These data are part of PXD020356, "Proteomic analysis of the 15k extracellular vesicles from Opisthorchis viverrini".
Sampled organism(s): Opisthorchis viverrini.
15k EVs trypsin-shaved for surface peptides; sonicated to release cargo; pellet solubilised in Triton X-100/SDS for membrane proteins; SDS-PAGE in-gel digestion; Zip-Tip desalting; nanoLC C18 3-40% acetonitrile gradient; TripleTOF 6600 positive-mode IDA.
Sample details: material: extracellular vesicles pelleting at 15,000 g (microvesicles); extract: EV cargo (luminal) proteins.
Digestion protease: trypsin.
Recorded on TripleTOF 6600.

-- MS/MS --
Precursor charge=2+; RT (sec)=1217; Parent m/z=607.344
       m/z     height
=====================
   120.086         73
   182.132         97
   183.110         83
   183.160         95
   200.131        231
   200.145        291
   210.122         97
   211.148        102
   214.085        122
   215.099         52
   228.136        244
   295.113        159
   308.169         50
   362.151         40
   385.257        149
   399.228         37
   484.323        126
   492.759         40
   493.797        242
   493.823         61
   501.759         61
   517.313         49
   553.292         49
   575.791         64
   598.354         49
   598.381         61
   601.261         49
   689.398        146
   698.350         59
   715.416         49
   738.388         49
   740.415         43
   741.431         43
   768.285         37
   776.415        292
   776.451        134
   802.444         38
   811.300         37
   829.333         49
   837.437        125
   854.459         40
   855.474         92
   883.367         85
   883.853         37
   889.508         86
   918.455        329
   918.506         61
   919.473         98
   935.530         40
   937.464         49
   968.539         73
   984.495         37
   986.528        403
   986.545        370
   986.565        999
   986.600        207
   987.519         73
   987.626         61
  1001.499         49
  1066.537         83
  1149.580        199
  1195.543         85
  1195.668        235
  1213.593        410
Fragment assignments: 517.313 y5 | 689.398 y7 +TA | 776.415 y8 +S | 889.508 y9 +L | 986.565 y10 +P | 228.136 b2 +QV | 968.539 b10 | 399.228 y4-NH3 | 210.122 b2-H2O | 598.354 precursor-H2O 2+
Best candidate: QVPLSTATAVAR [firm]
Formula: C52H92N16O17; Calculated mass: 1212.6826 Da; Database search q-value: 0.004; Order not shown by the fragments: Q1-V2, T6-A7, T8-V10, A11-R12